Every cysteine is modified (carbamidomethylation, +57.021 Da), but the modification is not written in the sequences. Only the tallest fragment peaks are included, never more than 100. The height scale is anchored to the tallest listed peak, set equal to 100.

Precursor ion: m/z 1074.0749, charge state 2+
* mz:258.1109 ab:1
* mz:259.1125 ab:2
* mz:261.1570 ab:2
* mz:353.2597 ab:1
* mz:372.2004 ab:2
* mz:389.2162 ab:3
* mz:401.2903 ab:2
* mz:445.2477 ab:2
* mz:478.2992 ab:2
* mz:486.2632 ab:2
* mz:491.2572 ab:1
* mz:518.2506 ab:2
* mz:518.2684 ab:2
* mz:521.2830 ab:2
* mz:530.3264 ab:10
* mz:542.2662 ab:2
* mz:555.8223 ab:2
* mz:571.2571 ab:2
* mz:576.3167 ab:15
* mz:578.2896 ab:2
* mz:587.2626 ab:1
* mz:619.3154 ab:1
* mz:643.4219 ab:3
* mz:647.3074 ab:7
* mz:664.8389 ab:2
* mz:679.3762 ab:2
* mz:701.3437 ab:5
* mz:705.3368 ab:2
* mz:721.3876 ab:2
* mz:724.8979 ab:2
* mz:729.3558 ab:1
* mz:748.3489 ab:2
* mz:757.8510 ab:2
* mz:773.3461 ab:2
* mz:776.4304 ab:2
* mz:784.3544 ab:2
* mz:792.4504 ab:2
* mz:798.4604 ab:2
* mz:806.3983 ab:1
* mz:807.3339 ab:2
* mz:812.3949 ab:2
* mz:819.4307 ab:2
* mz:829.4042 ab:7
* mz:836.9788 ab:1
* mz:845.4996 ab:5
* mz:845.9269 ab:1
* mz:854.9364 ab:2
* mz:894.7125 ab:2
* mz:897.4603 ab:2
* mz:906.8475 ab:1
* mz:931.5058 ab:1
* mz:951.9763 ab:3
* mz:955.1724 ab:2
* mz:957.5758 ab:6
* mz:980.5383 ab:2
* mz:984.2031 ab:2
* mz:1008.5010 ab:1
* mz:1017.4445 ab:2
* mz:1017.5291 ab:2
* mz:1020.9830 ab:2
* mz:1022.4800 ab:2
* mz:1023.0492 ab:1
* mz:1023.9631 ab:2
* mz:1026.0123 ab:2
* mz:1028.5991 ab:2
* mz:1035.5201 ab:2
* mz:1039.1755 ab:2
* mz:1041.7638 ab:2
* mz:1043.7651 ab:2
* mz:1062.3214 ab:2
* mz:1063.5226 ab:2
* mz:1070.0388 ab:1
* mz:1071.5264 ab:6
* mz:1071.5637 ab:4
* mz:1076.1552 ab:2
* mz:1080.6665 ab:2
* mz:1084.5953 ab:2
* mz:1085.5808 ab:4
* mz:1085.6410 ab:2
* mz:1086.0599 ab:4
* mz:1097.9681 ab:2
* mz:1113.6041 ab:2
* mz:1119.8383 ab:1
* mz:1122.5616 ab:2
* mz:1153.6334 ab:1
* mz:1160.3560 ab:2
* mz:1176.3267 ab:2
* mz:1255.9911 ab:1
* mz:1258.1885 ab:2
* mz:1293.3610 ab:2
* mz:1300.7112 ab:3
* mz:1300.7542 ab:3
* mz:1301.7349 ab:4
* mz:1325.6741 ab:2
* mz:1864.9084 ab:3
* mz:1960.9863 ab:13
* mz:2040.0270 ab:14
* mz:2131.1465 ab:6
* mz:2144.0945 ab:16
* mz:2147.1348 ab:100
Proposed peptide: FLQEETVSQQINSIELLR
Confidence: 0.90
Lower-ranked matches: -
Modified residues: none
Molecular formula: C94H155N25O32
Theoretical neutral mass: 2146.1270 Da
Precursor error: +3.8 ppm
Share of listed intensity explained: 39%
Bond coverage: 11 of 17
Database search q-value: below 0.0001
Precursor neutral mass: 2146.135 Da
Residues the ladder does not order: F1-L2, S8-Q9, I11-S13, L16-R18
Interpreted peaks: {"y3": 401.2903, "y4": 530.3264, "y5": 643.4219, "y8": 957.5758, "y9": 1085.6410, "y11": 1300.7112, "b2": 261.1570, "b3": 389.2162, "b4": 518.2684, "b5": 647.3074, "b6": 748.3489, "b7-H2O": 829.4042, "prec": 2147.1348}

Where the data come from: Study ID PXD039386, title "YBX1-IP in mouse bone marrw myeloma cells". The sample material stems from Mus musculus. The protein sample was treated with trypsin for digestion. How were the spectra acquired? On Q Exactive HF, using CID.